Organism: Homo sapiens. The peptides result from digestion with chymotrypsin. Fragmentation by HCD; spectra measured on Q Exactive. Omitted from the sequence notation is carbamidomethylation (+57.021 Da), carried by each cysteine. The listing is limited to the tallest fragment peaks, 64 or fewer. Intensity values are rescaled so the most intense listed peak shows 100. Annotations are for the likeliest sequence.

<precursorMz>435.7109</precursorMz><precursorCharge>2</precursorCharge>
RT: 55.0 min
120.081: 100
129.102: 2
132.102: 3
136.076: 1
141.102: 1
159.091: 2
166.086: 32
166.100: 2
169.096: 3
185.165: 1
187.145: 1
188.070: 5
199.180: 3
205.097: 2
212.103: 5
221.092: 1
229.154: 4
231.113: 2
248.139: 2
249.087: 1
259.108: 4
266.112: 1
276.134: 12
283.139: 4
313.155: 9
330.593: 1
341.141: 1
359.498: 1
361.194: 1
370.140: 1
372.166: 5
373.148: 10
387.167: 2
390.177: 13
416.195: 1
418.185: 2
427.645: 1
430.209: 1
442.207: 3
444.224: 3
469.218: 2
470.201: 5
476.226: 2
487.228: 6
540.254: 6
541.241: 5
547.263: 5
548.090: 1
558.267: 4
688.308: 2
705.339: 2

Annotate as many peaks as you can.
166.09 [y1 +F], 313.16 [y2 +F], 276.13 [b2 +QF], 390.18 [b3 +N], 487.23 [b4 +P], 558.27 [b5 +A], 705.34 [b6 +F], 259.11 [b2-NH3], 372.17 [b3-H2O], 373.15 [b3-NH3], 469.22 [b4-H2O], 470.20 [b4-NH3], 540.25 [b5-H2O], 541.24 [b5-NH3], 688.31 [b6-NH3], 248.14 [a2], 141.10 [internal PA-CO], 169.10 [internal PA], 212.10 [internal NP], 283.14 [internal NPA], 430.21 [internal FNPA], 120.08 [F immonium]

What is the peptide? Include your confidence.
{"QFNPAFF": 0.98}

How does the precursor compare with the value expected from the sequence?
Taking 435.7109 as the calculated m/z, the error equals +0.1 ppm.

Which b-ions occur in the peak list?
b2, b3, b4, b5 and b6.

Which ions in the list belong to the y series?
y1 and y2.